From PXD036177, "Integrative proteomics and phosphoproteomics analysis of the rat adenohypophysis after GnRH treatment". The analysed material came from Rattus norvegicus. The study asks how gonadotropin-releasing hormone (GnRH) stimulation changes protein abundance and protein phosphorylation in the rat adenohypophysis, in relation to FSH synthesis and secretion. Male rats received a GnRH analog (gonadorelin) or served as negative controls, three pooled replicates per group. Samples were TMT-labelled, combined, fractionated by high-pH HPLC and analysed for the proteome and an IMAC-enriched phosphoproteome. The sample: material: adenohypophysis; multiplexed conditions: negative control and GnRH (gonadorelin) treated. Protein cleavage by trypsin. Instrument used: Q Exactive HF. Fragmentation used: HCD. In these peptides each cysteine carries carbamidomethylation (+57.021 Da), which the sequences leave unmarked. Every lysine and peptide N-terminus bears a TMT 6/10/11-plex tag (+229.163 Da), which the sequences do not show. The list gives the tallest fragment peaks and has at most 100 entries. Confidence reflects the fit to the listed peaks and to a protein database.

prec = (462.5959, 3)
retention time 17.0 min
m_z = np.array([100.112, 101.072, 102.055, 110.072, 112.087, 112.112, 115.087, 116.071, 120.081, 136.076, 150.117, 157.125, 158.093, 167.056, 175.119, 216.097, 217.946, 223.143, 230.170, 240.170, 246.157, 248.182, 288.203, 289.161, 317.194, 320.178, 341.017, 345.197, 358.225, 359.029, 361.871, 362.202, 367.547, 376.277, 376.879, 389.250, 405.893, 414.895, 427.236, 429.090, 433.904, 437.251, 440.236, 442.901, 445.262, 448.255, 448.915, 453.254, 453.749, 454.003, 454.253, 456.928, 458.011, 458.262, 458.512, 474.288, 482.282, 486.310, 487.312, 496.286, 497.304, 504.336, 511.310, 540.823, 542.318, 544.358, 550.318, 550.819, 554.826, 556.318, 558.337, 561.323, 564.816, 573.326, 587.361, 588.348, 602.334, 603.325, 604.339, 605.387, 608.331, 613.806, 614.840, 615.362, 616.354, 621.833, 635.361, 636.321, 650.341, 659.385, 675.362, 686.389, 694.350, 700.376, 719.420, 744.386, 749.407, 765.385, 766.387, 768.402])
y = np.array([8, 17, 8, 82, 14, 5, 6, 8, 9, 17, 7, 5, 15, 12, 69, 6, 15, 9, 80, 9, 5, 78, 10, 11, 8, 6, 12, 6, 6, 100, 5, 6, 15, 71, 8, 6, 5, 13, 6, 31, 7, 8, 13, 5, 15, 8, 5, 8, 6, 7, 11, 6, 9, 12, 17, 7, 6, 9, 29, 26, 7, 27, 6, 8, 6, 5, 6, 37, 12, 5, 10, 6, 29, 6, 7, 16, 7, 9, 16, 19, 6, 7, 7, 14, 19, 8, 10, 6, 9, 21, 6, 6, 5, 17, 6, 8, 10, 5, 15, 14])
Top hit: QSIQPGSAVNR
Est. probability: 90%
Modifications: only the fixed ones
Elemental formula: C55[13C]4H101N18[15N]O19
Precursor mass error: +2.4 ppm
Share of listed intensity explained: 18%
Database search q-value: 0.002
Measured neutral mass: 1384.766 Da
Order not shown by the fragments: G6-V9
Peaks accounted for:
cleaved tag	230.170
y1	175.119
y7	700.376
imm(Q)	101.072
y1-NH3	158.093
b2	445.262
imm(R-NH3)	112.087
y2	289.161
b3	558.337
y6	603.325
b1	358.225
precursor-NH3^3	456.928